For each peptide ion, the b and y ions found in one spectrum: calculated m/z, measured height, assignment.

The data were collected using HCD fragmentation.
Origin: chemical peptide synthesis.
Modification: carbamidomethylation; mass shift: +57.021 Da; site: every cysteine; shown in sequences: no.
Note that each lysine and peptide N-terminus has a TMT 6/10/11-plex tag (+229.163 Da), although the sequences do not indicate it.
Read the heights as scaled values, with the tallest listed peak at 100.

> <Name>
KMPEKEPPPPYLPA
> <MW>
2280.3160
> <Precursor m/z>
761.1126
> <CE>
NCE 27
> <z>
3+
187.108 | 100.00 (y2)
300.192 | 7.00 (y3)
587.428 | 2.00 (b1)
651.415 | 2.00 (b5^2)
715.936 | 18.99 (b6^2)
718.469 | 2.00 (b2)
764.462 | 13.00 (b7^2)
812.989 | 5.00 (b8^2)
851.466 | 1.00 (y8)
861.515 | 3.00 (b9^2)
991.573 | 36.01 (b11^2)
1048.115 | 49.00 (b12^2)
1430.864 | 7.00 (b6)
END

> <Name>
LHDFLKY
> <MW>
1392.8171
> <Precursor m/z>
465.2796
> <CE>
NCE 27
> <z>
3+
182.081 | 5.27 (y1)
240.660 | 25.00 (b2^2)
298.174 | 100.00 (b3^2)
343.254 | 6.58 (b1)
371.708 | 89.52 (b4^2)
400.249 | 2.63 (y4^2)
428.250 | 17.11 (b5^2)
480.313 | 15.79 (b2)
539.339 | 90.81 (y2)
595.340 | 32.90 (b3)
606.879 | 6.58 (b6^2)
652.423 | 40.81 (y3)
742.409 | 14.48 (b4)
799.492 | 11.85 (y4)
914.518 | 3.95 (y5)
END

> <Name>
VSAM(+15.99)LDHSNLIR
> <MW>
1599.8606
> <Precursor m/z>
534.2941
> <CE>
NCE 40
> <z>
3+
175.119 | 42.99 (y1)
288.203 | 7.00 (y2)
329.239 | 18.01 (b1)
370.214 | 35.01 (y6^2)
401.287 | 7.00 (y3)
416.271 | 18.99 (b2)
427.728 | 6.00 (y7^2)
484.270 | 7.00 (y8^2)
487.308 | 79.00 (b3)
500.260 | 4.00 (b7^2)
515.330 | 29.00 (y4)
543.776 | 3.00 (b8^2)
600.798 | 6.00 (b9^2)
602.362 | 100.00 (y5)
634.343 | 24.00 (b4)
739.421 | 48.00 (y6)
747.427 | 4.00 (b5)
854.448 | 21.00 (y7)
862.454 | 11.00 (b6)
967.532 | 5.00 (y8)
END

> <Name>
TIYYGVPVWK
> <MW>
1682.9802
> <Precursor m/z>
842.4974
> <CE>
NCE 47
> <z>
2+
331.218 | 100.00 (b1)
376.276 | 32.01 (y1)
444.302 | 52.00 (b2)
562.355 | 25.00 (y2)
607.365 | 30.00 (b3)
661.423 | 4.00 (y3)
758.476 | 13.00 (y4)
770.429 | 13.00 (b4)
827.450 | 20.00 (b5)
926.518 | 3.00 (b6)
END

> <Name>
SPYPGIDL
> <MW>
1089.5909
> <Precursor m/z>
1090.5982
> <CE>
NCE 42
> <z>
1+
132.102 | 2.00 (y1)
247.129 | 18.99 (y2)
317.202 | 100.00 (b1)
360.213 | 2.00 (y3)
414.255 | 13.00 (b2)
514.287 | 14.00 (y5)
577.318 | 25.00 (b3)
674.371 | 1.00 (b4)
677.350 | 1.00 (y6)
731.393 | 5.00 (b5)
END

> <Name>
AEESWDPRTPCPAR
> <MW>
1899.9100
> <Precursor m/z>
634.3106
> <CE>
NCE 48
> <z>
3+
172.108 | 1.00 (y3^2)
175.119 | 100.00 (y1)
246.156 | 4.00 (y2)
300.650 | 5.00 (y5^2)
301.207 | 37.01 (b1)
343.209 | 26.00 (y3)
429.224 | 5.00 (y7^2)
430.250 | 43.99 (b2)
477.751 | 56.98 (y8^2)
503.239 | 12.00 (y4)
559.292 | 34.01 (b3)
600.292 | 54.98 (y5)
646.325 | 25.00 (b4)
701.340 | 23.00 (y6)
832.404 | 3.00 (b5)
947.431 | 13.00 (b6)
END

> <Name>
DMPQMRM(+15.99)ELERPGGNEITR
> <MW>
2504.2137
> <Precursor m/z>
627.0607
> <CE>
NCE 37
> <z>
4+
175.119 | 100.00 (y1)
276.167 | 10.81 (y2)
345.197 | 64.84 (b1)
389.251 | 29.74 (y3)
422.220 | 27.03 (y8^2)
476.238 | 67.58 (b2)
494.749 | 18.92 (b6^2)
500.270 | 24.33 (y9^2)
518.293 | 10.81 (y4)
554.937 | 8.11 (b11^3)
564.791 | 13.51 (y10^2)
568.267 | 2.70 (b7^2)
573.290 | 5.40 (b3)
587.288 | 5.40 (b12^3)
602.298 | 2.70 (y15^3)
621.333 | 40.55 (y11^2)
632.336 | 5.40 (y5)
632.788 | 13.51 (b8^2)
663.317 | 5.40 (b15^3)
685.855 | 29.74 (y12^2)
689.358 | 16.21 (y6)
701.349 | 29.74 (b4)
706.331 | 8.11 (b16^3)
721.015 | 13.51 (y18^3)
746.379 | 27.03 (y7)
759.372 | 10.81 (y13^2)
832.389 | 5.40 (b5)
843.432 | 67.58 (y8)
END